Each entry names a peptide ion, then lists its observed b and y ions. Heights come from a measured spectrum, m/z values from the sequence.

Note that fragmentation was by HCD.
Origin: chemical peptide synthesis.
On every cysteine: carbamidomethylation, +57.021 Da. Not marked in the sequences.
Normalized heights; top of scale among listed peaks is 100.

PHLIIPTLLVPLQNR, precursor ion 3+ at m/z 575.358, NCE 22
314.182 : 29 y5++,
363.716 : 6 y6++,
386.739 : 2 b7++,
417.220 : 2 y3,
443.281 : 20 b8++,
499.823 : 42 b9++,
530.305 : 1 y4,
549.358 : 13 b10++,
574.371 : 5 b5,
575.851 : 1 y10++,
627.357 : 100 y5,
726.426 : 12 y6,
772.472 : 4 b7,
839.510 : 4 y7,
885.556 : 24 b8,
998.640 : 23 b9,
1097.708 : 8 b10

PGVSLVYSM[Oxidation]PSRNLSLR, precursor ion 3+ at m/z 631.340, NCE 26
155.081 : 36 b2,
254.150 : 27 b3,
341.182 : 14 b4,
454.266 : 14 b5,
553.334 : 9 b6,
588.811 : 14 y10++,
670.343 : 55 y11++,
719.877 : 73 y12++,
776.419 : 32 y13++,
819.935 : 100 y14++,
869.469 : 32 y15++,
897.980 : 55 y16++

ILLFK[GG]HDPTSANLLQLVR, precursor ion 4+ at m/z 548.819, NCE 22
175.119 : 3 y1,
227.175 : 9 b2,
258.169 : 5 y4++,
274.187 : 6 y2,
314.711 : 7 y5++,
340.259 : 2 b3,
371.253 : 1 y6++,
387.271 : 22 y3,
484.593 : 7 b12+++,
491.279 : 2 b7++,
515.330 : 100 y4,
522.288 : 7 b13+++,
559.982 : 2 b14+++,
628.414 : 19 y5,
633.846 : 1 b10++,
656.034 : 6 y16+++,
669.364 : 5 b11++,
693.729 : 2 y17+++,
726.386 : 71 b12++,
741.498 : 2 y6,
782.928 : 90 b13++,
839.470 : 10 b14++,
855.541 : 1 y7,
903.499 : 4 b15++

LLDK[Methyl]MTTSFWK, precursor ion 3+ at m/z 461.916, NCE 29
147.113 : 16 y1,
227.175 : 7 b2,
333.192 : 27 y2,
480.261 : 8 y3,
521.773 : 26 y8++,
567.293 : 15 y4,
579.287 : 77 y9++,
615.353 : 5 b5,
635.829 : 100 y10++,
668.340 : 12 y5,
716.401 : 7 b6,
769.388 : 10 y6,
900.428 : 8 y7